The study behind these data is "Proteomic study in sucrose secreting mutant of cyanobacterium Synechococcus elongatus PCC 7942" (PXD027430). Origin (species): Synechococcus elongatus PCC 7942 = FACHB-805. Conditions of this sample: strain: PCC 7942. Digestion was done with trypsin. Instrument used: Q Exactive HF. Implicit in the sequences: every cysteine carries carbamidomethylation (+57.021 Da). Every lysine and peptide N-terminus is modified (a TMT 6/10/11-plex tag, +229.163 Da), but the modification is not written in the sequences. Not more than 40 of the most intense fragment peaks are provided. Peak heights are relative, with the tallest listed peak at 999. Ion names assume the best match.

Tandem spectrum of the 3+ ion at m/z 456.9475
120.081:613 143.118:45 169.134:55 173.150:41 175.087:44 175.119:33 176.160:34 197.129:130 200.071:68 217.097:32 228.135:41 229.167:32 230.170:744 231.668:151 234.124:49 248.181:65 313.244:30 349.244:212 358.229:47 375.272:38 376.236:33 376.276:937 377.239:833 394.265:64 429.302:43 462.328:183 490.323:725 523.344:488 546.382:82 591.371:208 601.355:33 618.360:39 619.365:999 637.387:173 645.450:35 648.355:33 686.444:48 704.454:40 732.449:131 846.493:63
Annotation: 376.276: y_1 | 523.344: y_2 | 637.387: y_3 | 377.239: b_1 | 490.323: b_2 | 619.365: b_3 | 732.449: b_4 | 846.493: b_5 | 601.355: b_3-H2O | 349.244: a_1 | 462.328: a_2 | 591.371: a_3 | 704.454: a_4 | 228.135: int. LN | 120.081: imm F | 230.170: tag ion
Best hit: FIELNFK
Posterior probability: 99%
Other candidates: none
Mods: only the fixed ones; Monoisotopic mass: 1367.8219 Da; Precursor mass error: -0.9 ppm; Matched intensity: 83%; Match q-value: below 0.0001